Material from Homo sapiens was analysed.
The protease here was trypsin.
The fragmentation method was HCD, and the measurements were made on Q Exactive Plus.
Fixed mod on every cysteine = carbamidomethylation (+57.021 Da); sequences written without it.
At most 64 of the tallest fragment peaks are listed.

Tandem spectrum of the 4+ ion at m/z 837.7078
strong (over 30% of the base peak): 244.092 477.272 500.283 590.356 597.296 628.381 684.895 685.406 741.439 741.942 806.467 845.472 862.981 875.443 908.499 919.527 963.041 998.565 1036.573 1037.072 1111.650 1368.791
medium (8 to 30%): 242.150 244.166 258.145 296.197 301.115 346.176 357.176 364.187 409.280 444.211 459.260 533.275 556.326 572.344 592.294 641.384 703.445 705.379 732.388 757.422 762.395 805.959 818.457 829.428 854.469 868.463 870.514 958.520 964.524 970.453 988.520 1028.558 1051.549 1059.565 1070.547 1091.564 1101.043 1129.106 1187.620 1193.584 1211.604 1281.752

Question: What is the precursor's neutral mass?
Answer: That works out to 3346.802 Da: (m/z − 1.00728) × 4.

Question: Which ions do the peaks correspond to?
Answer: y4+ (500.283), y5+ +K (628.381), y6+ +E (757.422), y7+ +L (870.514), y8+ +Q (998.565), y9+ +I (1111.650), y9++ (556.326), y11+ +GI (1281.752), y11++ (641.384), y12+ +S (1368.791), y12++ (684.895), y13++ +L (741.439), y14++ +E (805.959), y15++ +N (862.981), y16++ +I (919.527), y17++ +S (963.041), y18++ +F (1036.573), y20++ +GQ (1129.106), b4+ (477.272), b5+ +L (590.356), b6+ +I (703.445), b7+ +D (818.457), b10+ +SAD (1091.564), y15-NH3++ (854.469), b4-H2O+ (459.260), b5-H2O+ (572.344), b9-H2O+ (958.520), internal-IQ (242.150), internal-NE (244.092), internal-EK (258.145), internal-DGQ (301.115), internal-LYS-H2O (346.176), internal-INE (357.176), internal-LYS (364.187), internal-SINE (444.211), y13++ isotope (741.942), y14++ isotope (806.467), y18++ isotope (1037.072)

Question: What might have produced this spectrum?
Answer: ILYSLIDSADGQFSINELSGIIQLEKPLDR (fairly high, 90%)

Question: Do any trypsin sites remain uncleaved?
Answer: None present.

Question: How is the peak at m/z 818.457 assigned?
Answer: Ion: b7+. m/z: 818.457. Corresponds to the first 7 residues (ILYSLID), charge 1+.

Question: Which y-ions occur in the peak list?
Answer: y4, y5, y6, y7, y8, y9, y11, y12, y13, y14, y15, y16, y17, y18 and y20.